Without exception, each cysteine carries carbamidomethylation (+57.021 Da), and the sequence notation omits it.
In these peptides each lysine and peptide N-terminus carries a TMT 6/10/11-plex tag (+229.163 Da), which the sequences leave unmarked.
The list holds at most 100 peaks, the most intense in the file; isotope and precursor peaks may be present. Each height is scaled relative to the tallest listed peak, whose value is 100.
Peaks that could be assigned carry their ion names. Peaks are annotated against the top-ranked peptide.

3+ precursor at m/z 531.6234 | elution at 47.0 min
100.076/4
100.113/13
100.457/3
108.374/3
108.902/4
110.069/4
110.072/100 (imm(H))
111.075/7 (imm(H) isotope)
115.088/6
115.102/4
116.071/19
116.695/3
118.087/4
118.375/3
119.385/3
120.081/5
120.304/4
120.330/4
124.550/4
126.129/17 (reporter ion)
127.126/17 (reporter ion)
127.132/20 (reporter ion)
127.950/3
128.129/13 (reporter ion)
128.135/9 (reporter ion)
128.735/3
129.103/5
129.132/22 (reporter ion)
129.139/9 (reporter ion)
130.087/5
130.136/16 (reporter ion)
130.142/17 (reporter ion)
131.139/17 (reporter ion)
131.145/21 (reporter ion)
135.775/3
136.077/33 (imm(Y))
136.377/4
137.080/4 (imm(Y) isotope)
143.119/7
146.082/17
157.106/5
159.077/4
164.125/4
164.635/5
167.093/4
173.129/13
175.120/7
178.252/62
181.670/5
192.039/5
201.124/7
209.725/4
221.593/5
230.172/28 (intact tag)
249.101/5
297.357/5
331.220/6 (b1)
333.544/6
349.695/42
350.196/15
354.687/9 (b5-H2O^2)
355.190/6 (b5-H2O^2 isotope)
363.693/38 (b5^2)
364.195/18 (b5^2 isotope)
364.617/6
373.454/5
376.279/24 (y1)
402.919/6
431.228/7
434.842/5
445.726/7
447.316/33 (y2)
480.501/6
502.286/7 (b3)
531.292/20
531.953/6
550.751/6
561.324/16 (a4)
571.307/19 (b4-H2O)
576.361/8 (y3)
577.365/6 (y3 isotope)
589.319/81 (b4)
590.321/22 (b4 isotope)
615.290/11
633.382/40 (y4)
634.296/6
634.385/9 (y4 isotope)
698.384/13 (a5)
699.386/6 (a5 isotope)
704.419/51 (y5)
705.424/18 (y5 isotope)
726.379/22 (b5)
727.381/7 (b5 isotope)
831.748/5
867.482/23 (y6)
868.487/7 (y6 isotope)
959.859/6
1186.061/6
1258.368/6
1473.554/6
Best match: TNGSHYAGEAK
Confidence: 99%
Calculated mass: 1591.8360 Da | Mass error: +7.7 ppm | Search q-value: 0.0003 | Protein's organism: Desulfitobacterium hafniense | Order not fixed by the main ion series: N2-G3

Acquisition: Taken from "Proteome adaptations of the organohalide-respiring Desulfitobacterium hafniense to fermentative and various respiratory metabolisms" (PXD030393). The sample derives from Desulfitobacterium hafniense DCB-2. Sample conditions: strain: DCB-2; material: cells; extract: OFF-Gel peptide fraction; fraction: 09. Proteolysis was carried out with trypsin. Peptides were fragmented with HCD and the spectra were recorded on Orbitrap Fusion Lumos.